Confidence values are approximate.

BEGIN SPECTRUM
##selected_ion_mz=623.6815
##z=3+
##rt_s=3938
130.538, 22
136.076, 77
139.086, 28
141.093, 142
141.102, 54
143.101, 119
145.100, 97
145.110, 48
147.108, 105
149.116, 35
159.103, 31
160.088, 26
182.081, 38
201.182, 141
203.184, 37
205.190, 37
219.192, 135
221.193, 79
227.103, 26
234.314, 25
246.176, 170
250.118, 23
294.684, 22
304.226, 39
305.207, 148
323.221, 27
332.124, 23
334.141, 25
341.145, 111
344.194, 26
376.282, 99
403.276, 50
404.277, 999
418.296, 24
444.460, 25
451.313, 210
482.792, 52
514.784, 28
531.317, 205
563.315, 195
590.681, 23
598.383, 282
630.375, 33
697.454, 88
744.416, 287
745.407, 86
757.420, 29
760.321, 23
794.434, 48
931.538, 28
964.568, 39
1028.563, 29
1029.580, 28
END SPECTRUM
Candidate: [+304.2054]-VPENPPSM[+15.9949]VFK[+304.2054], probability 99%
Chemical formula: C71[13C]14H137N19[15N]2O23S
Calculated mass: 1868.0327 Da
Error: -5.4 ppm
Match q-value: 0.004
Protein match: Transgelin (TAGLN, Q01995)
Organism: Homo sapiens
Precursor neutral mass: 1868.023 Da
Fragment assignments: 451.313 y(1); 598.383 y(2); 697.454 y(3); 931.538 y(5); 1028.563 y(6); 514.784 y(6)^2; 563.315 y(7)^2; 404.277 b(1); 630.375 b(3); 744.416 b(4); 964.568 y(6)-64; 482.792 y(6)-64^2; 531.317 y(7)-64^2; 376.282 a(1); 227.103 internal-PE; 332.124 internal-PSM[+15.9949]; 334.141 internal-SM[+15.9949]V; 341.145 internal-PEN

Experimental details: Biological source: Homo sapiens. Sample conditions: material: uterosacral ligament connective tissue. The digesting enzyme was trypsin. The mass spectrometer used for acquisition was Q Exactive.